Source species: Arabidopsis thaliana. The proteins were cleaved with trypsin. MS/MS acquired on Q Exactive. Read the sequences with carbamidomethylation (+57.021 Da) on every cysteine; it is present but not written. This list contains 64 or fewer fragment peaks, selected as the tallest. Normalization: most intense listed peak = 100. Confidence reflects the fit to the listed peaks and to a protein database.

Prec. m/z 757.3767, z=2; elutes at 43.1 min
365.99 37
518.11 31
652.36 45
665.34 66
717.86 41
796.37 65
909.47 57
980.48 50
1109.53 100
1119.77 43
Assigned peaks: 665.34 [y5], 796.37 [y6], 909.47 [y7], 980.48 [y8], 1109.53 [y9]
Possible sequences:
* SGFIEALMSFQQR [highly likely]
Modified residues: none; Protein: Dehydrodolichyl diphosphate synthase 2 (At5g58770, Q56Y11); Protein positions: 289-301; Protein's organism: Arabidopsis thaliana; Measured neutral mass: 1512.739 Da